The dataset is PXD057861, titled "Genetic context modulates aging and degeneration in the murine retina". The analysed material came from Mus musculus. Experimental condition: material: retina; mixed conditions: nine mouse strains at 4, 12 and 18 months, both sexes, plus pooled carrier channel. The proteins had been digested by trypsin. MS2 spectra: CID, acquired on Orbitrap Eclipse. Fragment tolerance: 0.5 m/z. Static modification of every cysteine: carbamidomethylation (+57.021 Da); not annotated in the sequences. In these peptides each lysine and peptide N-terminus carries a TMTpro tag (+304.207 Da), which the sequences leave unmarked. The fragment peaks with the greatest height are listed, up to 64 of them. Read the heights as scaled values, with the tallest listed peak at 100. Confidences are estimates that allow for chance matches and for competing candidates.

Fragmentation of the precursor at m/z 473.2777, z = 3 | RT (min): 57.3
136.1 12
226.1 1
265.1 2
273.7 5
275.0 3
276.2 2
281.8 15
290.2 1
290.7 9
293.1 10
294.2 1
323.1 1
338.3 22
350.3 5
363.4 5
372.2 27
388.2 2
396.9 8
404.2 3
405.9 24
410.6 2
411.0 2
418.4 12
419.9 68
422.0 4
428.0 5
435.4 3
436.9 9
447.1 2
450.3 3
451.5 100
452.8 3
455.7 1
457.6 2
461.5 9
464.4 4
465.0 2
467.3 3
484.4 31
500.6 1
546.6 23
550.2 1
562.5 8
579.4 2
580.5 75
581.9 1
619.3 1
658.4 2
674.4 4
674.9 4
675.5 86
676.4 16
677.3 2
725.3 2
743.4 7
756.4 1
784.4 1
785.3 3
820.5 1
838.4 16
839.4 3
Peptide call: ADALYEK - very likely, 95%
PTMs: only the fixed ones | Elemental formula: C52[13C]14H106N10[15N]4O19 | Error: +0.2 ppm | From protein: Nitric oxide-associated protein 1 (Noa1, Q9JJG9) | Position in protein: 575-581 | Organism: Mus musculus | Observed mass: 1416.811 Da
Peak annotations: 451.5 y1, 675.5 b4, 580.5 y2, 419.9 b5^2+, 484.4 b6^2+, 372.2 y3^2+, 338.3 b4^2+, 676.4 b4 iso1, 838.4 b5, 281.8 b3^2+ or y2-H2O^2+, 136.1 immonium Y, 290.7 y2^2+, 743.4 y3, 464.4 y5^2+, 839.4 b5 iso1